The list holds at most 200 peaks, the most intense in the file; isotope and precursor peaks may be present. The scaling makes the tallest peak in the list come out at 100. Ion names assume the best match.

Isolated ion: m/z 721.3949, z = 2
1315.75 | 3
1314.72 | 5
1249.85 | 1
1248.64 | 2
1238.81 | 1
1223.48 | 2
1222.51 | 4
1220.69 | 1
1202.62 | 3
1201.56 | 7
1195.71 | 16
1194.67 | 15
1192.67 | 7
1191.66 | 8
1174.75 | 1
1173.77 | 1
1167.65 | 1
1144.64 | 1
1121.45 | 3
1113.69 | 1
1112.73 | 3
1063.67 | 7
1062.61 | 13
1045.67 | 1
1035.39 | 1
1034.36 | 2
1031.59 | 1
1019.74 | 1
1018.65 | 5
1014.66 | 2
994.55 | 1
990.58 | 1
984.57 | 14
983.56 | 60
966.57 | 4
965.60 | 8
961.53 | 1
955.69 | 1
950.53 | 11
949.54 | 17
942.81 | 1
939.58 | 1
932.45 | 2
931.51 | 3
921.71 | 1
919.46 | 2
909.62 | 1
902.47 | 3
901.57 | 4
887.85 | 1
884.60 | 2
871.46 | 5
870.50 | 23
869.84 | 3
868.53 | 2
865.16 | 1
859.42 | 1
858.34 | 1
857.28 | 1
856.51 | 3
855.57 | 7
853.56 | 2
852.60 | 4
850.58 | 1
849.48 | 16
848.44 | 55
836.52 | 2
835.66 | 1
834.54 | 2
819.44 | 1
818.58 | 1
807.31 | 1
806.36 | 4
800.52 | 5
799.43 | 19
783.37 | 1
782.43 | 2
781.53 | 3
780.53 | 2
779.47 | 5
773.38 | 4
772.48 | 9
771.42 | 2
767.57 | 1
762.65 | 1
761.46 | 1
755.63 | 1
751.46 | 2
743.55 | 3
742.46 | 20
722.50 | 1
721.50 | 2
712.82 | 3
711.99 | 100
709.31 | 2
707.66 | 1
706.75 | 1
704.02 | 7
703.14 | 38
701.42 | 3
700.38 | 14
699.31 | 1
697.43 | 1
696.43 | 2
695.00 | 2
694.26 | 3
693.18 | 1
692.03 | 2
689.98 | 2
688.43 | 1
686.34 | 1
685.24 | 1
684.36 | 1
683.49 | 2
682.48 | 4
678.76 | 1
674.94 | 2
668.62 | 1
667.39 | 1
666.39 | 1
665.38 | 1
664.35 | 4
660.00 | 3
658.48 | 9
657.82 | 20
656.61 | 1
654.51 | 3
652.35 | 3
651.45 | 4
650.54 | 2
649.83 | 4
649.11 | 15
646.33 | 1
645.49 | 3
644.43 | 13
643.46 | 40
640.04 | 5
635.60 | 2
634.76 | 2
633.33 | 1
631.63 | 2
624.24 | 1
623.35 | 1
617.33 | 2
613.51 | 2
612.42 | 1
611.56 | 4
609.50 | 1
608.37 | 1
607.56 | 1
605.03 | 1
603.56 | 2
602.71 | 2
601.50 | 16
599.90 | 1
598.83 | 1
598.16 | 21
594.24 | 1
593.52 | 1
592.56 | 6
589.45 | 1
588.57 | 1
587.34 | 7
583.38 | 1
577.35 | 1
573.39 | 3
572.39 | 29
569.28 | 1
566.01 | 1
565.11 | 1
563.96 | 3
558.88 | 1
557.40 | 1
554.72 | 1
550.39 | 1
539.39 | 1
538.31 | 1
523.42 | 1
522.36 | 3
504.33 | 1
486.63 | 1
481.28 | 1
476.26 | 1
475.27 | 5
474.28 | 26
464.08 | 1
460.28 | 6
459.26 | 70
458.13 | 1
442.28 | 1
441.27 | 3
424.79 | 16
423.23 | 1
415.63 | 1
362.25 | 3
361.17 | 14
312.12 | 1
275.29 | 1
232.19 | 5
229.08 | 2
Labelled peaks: 362.25 y4 | 572.39 y6 | 643.46 y7 | 742.46 y8 | 855.57 y9 | 983.56 y10 | 1112.73 y11 | 587.34 b5 | 700.38 b6 | 799.43 b7 | 870.50 b8 | 781.53 b7-18 | 1062.61 b10-18 | 459.26 y5 or b4 | 965.60 b9-18 or y10-18 | 711.99 precursor-18(2+) | 573.39 y6 iso1 | 644.43 y7 iso1 | 701.42 b6 iso1 | 743.55 y8 iso1 | 800.52 b7 iso1 | 856.51 y9 iso1 | 871.46 b8 iso1 | 984.57 y10 iso1 | 1113.69 y11 iso1
Peptide: DTLEQLVAIPSAGK - fairly confident
Modifications: none | Precursor mass error: -5.0 ppm | Matched intensity: 42% | Backbone bonds with an ion: 7 of 13 | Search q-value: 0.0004 | Stretches of unproven order: D1-L3, I9-P10, S11-K14

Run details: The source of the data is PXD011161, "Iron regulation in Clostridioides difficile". The sample comes from Clostridioides difficile 050-P50-2011. Experimental condition: material: cells (cytoplasmic proteome); genotype: wild type; treatment: high iron; dose: 15 µM iron; time: exponential growth phase; medium: Clostridium difficile minimal medium (CDMM). The peptides come from proteins digested with trypsin. The peptide ions were fragmented by CID; the mass spectrometer was LTQ Orbitrap Elite. Low-resolution MS/MS; allow 0.5 m/z on fragment masses.